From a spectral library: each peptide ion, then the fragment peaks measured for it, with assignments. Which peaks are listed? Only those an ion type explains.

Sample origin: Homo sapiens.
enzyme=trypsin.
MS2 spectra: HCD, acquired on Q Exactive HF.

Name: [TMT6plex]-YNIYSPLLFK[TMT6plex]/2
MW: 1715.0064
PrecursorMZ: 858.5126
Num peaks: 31
120.081 23 F immonium
136.076 22 Y immonium
157.097 3 int SP-CO
183.149 8 int PL-CO
185.092 3 int SP
200.139 4 int NI-CO
211.144 9 int PL
228.134 3 int NI
230.170 100 whole tag
251.102 3 int YS
298.176 3 int SPL
324.228 4 int PLL
365.238 13 a1
376.276 30 y1
393.233 19 b1
479.282 8 a2
507.277 49 b2
523.345 19 y2
592.366 25 a3
620.361 23 b3
636.429 12 y3
749.508 3 y4
755.429 8 a4
783.424 16 b4
842.462 4 a5
846.566 17 y5
852.445 6 b5-H2O
870.457 13 b5
933.599 9 y6
1080.596 5 b7
1096.660 4 y7
Certainty: 99%

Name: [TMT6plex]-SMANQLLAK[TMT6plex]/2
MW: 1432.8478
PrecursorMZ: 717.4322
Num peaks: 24
230.170 100 whole tag
289.207 11 a1
314.146 4 int ANQ
317.202 24 b1
376.276 30 y1
420.248 9 a2
430.232 3 b2-H2O
447.313 25 y2
448.243 22 b2
491.286 10 a3
519.280 12 b3
560.397 17 y3
605.328 3 a4
633.323 20 b4
673.481 10 y4
733.386 12 a5
761.381 37 b5
801.540 4 y5
846.472 6 a6
874.465 19 b6
915.583 4 y6
986.618 5 y7
987.550 15 b7
1058.586 4 b8
Certainty: 99%

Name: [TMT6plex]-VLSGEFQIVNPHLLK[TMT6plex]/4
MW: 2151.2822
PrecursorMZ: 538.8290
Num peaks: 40
110.072 22 H immonium
120.081 100 F immonium
185.165 4 int IV-CO
187.071 3 int GE
207.124 8 int PH-CO
213.160 2 int IV
214.119 6 int VN
214.155 6 int QI-CO
223.155 6 int HL-CO
230.170 27 whole tag
235.119 28 int PH
242.150 3 int QI
251.150 9 int HL
276.134 7 int FQ
301.243 11 a1
327.203 2 int IVN
329.238 23 b1
348.203 2 int PHL
349.162 2 int NPH
370.255 17 y4²⁺
376.276 23 y1
414.328 2 a2
418.782 9 y5²⁺
442.323 16 b2
489.360 42 y2
501.360 2 a3
511.344 6 b3-H2O
529.355 14 b3
558.383 2 a4
568.366 4 b4-H2O
586.377 19 b4
602.444 42 y3
637.396 2 y9-NH3²⁺
687.424 21 a5
715.419 48 b5
739.504 9 y4
834.494 3 a6
836.556 12 y5
862.487 6 b6
990.546 3 b7
Certainty: 99%

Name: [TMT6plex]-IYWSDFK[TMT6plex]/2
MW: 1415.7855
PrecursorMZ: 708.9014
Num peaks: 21
120.081 13 F immonium
136.076 6 Y immonium
159.092 11 W immonium
230.170 100 whole tag
315.259 22 a1
322.156 2 int YW-CO
343.254 25 b1
350.150 2 int YW
376.276 19 y1
478.323 4 a2
506.318 16 b2
523.344 28 y2
620.366 4 y3-H2O
638.371 5 y3
664.402 4 a3
692.397 3 b3
725.403 9 y4
779.430 2 b4
894.456 11 b5
911.483 5 y5
1074.545 7 y6
Certainty: 99%